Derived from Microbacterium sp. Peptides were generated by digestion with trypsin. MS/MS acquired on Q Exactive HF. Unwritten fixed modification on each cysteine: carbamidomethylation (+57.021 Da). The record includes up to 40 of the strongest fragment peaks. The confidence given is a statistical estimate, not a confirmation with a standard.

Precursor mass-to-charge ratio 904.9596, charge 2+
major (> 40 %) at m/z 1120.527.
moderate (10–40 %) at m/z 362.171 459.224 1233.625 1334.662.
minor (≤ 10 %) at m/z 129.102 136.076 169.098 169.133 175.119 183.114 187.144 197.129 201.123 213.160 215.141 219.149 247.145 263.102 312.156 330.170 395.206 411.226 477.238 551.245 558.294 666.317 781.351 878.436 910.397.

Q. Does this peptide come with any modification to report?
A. None to report.

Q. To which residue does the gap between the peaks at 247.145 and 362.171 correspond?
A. For a gap of 115.026, the match is aspartate (D), with residue mass 115.027.

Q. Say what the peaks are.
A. y(1) (175.119), y(3) (395.206), y(6) (666.317), y(7) (781.351), y(8) (910.397), y(10) (1120.527), y(11) (1233.625), y(12) (1334.662), b(2) (247.145), b(3) (362.171), b(5)-H2O (558.294), a(2) (219.149), int(LT-CO) (187.144), int(LT-H2O) (197.129), int(LT) (215.141), int(FD) (263.102), int(FDLT) (477.238), imm. Y (136.076)

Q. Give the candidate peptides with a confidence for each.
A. VFDLTLPLEDAAEGYR (firm)

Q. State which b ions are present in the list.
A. b2 and b3.

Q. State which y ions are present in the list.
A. y1, y3, y6, y7, y8, y10, y11 and y12.

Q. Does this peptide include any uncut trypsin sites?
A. None.

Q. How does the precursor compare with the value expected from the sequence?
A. That is an error of +3.0 ppm, since the calculated m/z is 904.9569.